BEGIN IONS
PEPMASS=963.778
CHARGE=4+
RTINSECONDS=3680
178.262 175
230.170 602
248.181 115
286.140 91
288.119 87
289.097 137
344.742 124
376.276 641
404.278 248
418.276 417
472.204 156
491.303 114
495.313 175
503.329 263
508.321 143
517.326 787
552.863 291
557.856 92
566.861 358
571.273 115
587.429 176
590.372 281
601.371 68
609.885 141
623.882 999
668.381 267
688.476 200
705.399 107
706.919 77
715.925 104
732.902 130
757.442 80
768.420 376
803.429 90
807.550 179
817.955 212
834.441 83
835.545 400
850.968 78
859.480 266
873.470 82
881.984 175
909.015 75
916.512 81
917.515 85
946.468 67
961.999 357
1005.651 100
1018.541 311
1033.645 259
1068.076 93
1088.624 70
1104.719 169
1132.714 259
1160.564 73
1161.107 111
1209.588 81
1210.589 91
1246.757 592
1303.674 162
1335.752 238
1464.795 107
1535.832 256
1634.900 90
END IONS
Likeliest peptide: [TMT6plex]-K[TMT6plex]TFPTVNPSTGEVIC[Carbamidomethyl]QVAEGSK[TMT6plex]EDVDK[TMT6plex]
Match probability: 99%
Also possible: none found
Modifications: a TMT 6/10/11-plex tag on the N-terminus, a TMT 6/10/11-plex tag on K1, carbamidomethylation on C15, a TMT 6/10/11-plex tag on K22 and a TMT 6/10/11-plex tag on K27; Formula: C157[13C]16H283N37[15N]4O54S; Theoretical neutral mass: 3851.0798 Da; Matched intensity: 84%; Cleavages seen: 21 of 26
Peak labels:
ion	m/z
y1	376.276
y2	491.303
y3	590.372
y4	705.399
y5	834.441
y8	1335.752
y8^2	668.381
y9	1464.795
y9^2	732.902
y10	1535.832
y10^2	768.420
y11	1634.900
y11^2	817.955
y12^2	881.984
y13^2	961.999
y14^2	1018.541
y15^2	1068.076
y17^2	1161.107
y20^2	1303.674
b1	587.429
b2	688.476
b2^2	344.742
b3	835.545
b3^2	418.276
b5	1033.645
b5^2	517.326
b6	1132.714
b6^2	566.861
b7	1246.757
b7^2	623.882
b9^2	715.925
b12^2	859.480
b13^2	909.015
y12-NH3^2	873.470
b5-H2O^2	508.321
b6-H2O^2	557.856
b9-H2O^2	706.919
b10-H2O^2	757.442
b12-NH3^2	850.968
a3	807.550
a5	1005.651
a6	1104.719
internal-PST	286.140
internal-TGE	288.119
internal-C[Carbamidomethyl]Q	289.097
internal-PSTGE	472.204
internal-PSTGEV	571.273
tag ion	230.170

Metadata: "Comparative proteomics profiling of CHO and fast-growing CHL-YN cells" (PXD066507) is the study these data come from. Taxon: Cricetulus griseus. Sample details: tmt channels: CHO-K1-IgG cells, CHL-YN-IgG cells, lung tissue (triplicates); fraction: 12. The protease used was trypsin. Instrument and fragmentation method: Orbitrap Fusion Lumos, HCD.